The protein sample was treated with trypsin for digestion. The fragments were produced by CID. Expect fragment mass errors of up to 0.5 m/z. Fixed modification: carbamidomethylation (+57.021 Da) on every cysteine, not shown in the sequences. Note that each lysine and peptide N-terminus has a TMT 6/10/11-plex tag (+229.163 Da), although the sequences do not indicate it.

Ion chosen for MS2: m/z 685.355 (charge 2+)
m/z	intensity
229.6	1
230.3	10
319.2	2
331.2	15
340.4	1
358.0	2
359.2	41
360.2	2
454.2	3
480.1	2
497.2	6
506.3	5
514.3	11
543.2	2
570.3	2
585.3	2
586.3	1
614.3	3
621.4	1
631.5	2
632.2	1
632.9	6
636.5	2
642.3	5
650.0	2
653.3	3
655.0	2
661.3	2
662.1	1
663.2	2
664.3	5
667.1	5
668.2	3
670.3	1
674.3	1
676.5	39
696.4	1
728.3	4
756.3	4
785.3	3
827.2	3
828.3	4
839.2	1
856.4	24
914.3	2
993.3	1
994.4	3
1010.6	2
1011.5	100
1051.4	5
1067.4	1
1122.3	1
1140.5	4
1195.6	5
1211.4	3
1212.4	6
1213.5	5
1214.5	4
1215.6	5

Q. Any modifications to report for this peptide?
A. No reportable modification.

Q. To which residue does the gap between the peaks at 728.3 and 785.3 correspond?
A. Gap 57.0: glycine (G), residue mass 57.0.

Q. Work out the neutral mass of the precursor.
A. With 1.00728 as the proton mass, (m/z − 1.00728) × 2 = 1368.695 Da.

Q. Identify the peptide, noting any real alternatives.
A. EPSANGAPGGGAR
Confidence: 0.99
Alternatives: none in contention

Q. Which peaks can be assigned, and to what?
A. 331.2 is a1 | 359.2 is b1 | 506.3 is y12 2+ | 514.3 is y6 | 543.2 is b3 | 614.3 is b4 | 642.3 is y8 | 676.5 is p-H2O 2+ | 728.3 is b5 | 756.3 is y9 | 785.3 is b6 | 827.2 is y10 | 828.3 is a7 | 856.4 is b7 | 994.4 is y12-NH3 | 1011.5 is y12 | 1195.6 is b12

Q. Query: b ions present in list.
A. b1, b3, b4, b5, b6, b7 and b12.

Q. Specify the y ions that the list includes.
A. y6, y8, y9, y10 and y12.